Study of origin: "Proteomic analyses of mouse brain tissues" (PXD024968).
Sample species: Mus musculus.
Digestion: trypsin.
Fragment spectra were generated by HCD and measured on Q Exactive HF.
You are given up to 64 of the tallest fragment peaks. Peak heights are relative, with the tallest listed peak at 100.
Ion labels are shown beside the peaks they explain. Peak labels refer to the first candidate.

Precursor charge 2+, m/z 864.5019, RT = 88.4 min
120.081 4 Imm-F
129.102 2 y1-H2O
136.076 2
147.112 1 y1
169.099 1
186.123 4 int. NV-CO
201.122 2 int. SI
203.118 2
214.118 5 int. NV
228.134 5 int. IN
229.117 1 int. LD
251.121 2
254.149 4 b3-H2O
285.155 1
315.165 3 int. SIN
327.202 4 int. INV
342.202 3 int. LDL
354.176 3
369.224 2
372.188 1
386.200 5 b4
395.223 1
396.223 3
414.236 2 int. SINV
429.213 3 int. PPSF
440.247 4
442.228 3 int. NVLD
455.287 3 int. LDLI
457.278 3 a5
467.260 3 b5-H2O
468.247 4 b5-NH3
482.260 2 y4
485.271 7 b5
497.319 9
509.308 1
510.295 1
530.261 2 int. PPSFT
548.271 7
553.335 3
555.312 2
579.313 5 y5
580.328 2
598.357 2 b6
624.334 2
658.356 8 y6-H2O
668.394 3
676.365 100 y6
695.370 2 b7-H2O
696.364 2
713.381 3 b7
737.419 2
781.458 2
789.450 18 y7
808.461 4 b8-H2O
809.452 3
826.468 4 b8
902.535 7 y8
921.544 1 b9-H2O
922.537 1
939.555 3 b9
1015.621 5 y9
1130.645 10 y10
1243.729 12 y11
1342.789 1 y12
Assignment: ASINVLDLIIPPSFTK (firm)
Mods: none; Molecular formula: C81H134N18O23; Monoisotopic mass: 1726.9869 Da; Explained intensity: 80%; Cleavages seen: 10 of 15; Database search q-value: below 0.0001; Source protein: Titin (Ttn, A2ASS6); Neutral mass: 1726.989 Da; Order not fixed by the main ion series: A1-N4, S13-T15